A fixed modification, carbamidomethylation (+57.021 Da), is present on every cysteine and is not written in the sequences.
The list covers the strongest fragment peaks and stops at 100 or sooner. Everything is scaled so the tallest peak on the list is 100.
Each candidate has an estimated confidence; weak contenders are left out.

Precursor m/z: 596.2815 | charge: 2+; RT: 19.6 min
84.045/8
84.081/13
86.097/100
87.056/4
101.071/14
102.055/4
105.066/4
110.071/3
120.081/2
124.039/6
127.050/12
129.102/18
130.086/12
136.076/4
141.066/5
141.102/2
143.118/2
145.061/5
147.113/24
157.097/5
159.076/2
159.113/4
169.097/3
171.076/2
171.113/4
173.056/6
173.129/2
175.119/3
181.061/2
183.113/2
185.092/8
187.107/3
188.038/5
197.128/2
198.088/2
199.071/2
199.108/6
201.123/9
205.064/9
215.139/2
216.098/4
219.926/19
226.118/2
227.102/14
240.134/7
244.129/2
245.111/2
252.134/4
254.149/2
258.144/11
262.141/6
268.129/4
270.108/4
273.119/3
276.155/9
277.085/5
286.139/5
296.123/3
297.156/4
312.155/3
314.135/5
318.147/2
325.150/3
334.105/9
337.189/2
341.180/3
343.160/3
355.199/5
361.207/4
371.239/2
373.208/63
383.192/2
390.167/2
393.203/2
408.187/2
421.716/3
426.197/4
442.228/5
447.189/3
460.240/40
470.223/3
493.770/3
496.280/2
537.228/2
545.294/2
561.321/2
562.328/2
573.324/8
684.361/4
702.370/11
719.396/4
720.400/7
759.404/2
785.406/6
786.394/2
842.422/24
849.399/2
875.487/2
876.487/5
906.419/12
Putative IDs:
1) GDLGM(+15.99)EISPEK, 0.99
Mods: oxidation on M5 | Chemical formula: C49H82N12O20S | Monoisotopic mass: 1190.5489 Da | Precursor mass error: -0.4 ppm | Matched intensity: 71% | Backbone bonds with an ion: 9 of 10 | Protein match: Pyruvate kinase (PF3D7_0626800, C6KTA4) | Protein positions: 280-290 | Order taken from the database: G1-D2
Fragment ions: immonium E-H2O (84.05), immonium K-NH3 (84.08), immonium L/I (86.10), immonium E (102.06), y1-H2O (129.10), y1-NH3 (130.09), int. LG-CO (143.12), a2 (145.06), y1 (147.11), int. SP-CO (157.10), int. LG (171.11), b2 (173.06), int. IS-CO (173.13), int. IS-H2O (183.11), int. SP (185.09), int. PE-CO (199.11), int. IS (201.12), int. GM(+15.99) (205.06), int. PE (227.10), a3 (258.14), b3-H2O (268.13), y2 (276.16), int. M(+15.99)E (277.09), b3 (286.14), int. SPE-H2O (296.12), int. SPE (314.14), int. LGM(+15.99) (318.15), b4-H2O (325.15), int. GM(+15.99)E (334.11), b4 (343.16), y3-H2O (355.20), y3 (373.21), int. M(+15.99)EI (390.17), b5-CH4SO (426.20), y4-H2O (442.23), int. LGM(+15.99)E (447.19), y4 (460.24), y5 (573.32), y6-H2O (684.36), y6 (702.37), y7-CH4SO (785.41), y8-CH4SO (842.42), y7 (849.40), y8 (906.42)

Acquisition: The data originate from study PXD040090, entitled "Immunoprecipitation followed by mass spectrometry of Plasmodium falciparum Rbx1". The specimen is from Plasmodium falciparum 3D7. Conditions of this sample: genotype: episomal PfRbx1-myc expression; treatment: Myc-Trap immunoprecipitation; extract: anti-Myc immunoprecipitate eluate. Peptides were generated by digestion with trypsin. Data were collected with HCD fragmentation on Q Exactive HF.